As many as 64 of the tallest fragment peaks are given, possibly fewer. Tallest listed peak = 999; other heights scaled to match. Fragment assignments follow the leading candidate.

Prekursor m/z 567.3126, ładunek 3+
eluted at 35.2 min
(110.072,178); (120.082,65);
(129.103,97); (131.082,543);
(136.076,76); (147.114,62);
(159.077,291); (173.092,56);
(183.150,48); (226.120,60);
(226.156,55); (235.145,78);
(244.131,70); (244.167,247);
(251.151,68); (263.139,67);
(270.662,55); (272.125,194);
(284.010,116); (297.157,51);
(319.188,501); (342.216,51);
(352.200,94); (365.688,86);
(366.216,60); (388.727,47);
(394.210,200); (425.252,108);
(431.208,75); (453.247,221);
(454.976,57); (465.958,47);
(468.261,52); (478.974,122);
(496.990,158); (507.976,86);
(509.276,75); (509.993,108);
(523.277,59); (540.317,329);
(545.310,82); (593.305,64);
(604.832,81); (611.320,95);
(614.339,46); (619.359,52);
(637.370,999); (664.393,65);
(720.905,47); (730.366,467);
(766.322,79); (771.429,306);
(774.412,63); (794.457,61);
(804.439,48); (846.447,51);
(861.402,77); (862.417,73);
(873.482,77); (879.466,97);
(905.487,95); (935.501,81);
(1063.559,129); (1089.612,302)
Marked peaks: 110.072 (imm H), 129.103 (y1-18), 131.082 (a2), 147.114 (y1), 159.077 (b2), 173.092 (internal AT), 226.120 (internal QP), 226.156 (y2-18), 244.167 (y2), 251.151 (internal LH), 270.662 (y6^2), 297.157 (b6-18^2), 319.188 (y7^2), 352.200 (internal TLH), 394.210 (internal QPPA), 453.247 (internal TTLH), 540.317 (y6), 545.310 (y12^2), 593.305 (b6-18), 611.320 (b6), 637.370 (y7), 720.905 (y15^2), 771.429 (y16^2), 879.466 (y10), 935.501 (b10), 1063.559 (b11), 1089.612 (y12)
Proposed peptides:
1. SATTLHPLGGQPPAGAPK | 99%
Chemical formula: C75H122N22O23; Calculated mass: 1698.9053 Da; Mass error: +6.3 ppm; Matched intensity: 62%; Backbone bonds with an ion: 9 of 17; Protein: A-kinase anchor protein 17A (AKAP17A, Q02040); Position in protein: 480-497; Taxon: Homo sapiens; Order not fixed by the main ion series: S1-A2, T4-H6, P7-L8, P13-A16

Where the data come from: The analysed material came from Homo sapiens. Fragmentation by HCD.